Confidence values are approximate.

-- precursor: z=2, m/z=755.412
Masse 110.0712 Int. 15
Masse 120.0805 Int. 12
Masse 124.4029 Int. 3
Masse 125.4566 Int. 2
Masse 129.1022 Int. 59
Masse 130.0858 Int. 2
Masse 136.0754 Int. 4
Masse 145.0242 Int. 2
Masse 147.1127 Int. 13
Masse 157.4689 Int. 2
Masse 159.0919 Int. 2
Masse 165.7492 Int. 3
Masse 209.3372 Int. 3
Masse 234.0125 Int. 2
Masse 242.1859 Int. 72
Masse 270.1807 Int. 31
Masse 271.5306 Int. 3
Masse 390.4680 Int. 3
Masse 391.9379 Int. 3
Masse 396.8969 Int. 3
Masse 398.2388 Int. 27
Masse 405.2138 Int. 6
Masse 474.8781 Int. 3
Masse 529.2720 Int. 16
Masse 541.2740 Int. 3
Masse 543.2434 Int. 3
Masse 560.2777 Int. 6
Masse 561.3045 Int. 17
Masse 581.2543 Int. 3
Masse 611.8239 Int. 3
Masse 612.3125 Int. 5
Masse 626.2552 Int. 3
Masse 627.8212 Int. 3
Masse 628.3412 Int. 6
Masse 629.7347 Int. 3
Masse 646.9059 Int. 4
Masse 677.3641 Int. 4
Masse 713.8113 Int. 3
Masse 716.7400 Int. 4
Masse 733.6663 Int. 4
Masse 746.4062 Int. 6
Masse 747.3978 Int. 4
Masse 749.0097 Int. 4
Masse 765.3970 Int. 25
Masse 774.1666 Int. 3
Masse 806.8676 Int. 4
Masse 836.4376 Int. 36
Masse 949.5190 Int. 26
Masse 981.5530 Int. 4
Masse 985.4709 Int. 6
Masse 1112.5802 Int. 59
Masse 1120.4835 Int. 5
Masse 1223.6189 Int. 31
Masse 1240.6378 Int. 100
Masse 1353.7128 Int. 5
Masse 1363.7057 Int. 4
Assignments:
ion	m/z
y1	147.1127
y5	529.2720
y6	628.3412
y7	765.3970
y8	836.4376
y9	949.5190
y10	1112.5802
y11	1240.6378
y12	1353.7128
y12^2	677.3641
b2	270.1807
b3	398.2388
b4	561.3045
b8	981.5530
b12	1363.7057
y1-NH3	130.0858
y7-H2O	747.3978
y11-NH3	1223.6189
y11-H2O^2	611.8239
y11-NH3^2	612.3125
a1	129.1022
a2	242.1859
parent-H2O^2	746.4062
internal IQY	405.2138
imm(H)	110.0712
imm(Y)	136.0754
Best candidate: (+57.02)-VIQYLAHVASSHK
Match confidence: fairly confident, 85%
Lower-ranked matches: none of these (doubtful, 15%)
Calculated mass: 1508.8100 Da
Intensity explained: 84%
Organism: Homo sapiens
Order taken from the database: A9-H12

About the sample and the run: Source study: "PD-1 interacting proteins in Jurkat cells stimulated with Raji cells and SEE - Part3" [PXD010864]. Source species: Homo sapiens. Sample details: strain: Jurkat T cells with Raji B cells; material: cell lysate; extract: Strep-Tactin affinity purification of PD-1 complexes. Proteins were cut into peptides with trypsin. MS/MS acquired on Orbitrap Fusion Lumos. Where isotope peaks gave a fragment's charge, it was converted to its singly charged m/z.